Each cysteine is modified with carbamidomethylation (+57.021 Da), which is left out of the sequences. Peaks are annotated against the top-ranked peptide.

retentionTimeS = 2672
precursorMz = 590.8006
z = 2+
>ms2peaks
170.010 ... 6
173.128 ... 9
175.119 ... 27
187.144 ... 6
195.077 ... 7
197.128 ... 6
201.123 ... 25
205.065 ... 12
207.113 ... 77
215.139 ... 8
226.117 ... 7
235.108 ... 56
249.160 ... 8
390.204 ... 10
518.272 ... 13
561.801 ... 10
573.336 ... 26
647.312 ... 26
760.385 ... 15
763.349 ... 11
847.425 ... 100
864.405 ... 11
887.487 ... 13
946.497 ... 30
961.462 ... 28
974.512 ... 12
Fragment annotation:
847.43	y7
207.11	a2
235.11	b2
946.50	y8
175.12	y1
647.31	y5
201.12	internal-SL
760.39	y6
518.27	y4
390.20	y3
173.13	internal-SL-CO
Top hit: AYVSLEQSQR
Conf.: 99%
Modified residues: none
Chemical formula: C50H81N15O18
Monoisotopic mass: 1179.5884 Da
Intensity explained: 69%
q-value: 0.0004
Protein match: Uncharacterized protein (THAPSDRAFT_25505, B8LDJ5)
Protein positions: 65-74
Observed mass: 1179.587 Da

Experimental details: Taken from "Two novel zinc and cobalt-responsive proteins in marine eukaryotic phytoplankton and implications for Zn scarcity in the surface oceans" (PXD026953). The sample: organism: Thalassiosira pseudonana; strain: CCMP1335; material: whole cells; treatment: cobalt added (no zinc); time: log phase; medium: EDTA-buffered trace metal seawater medium. Digestion enzyme: trypsin. Instrument = Q Exactive.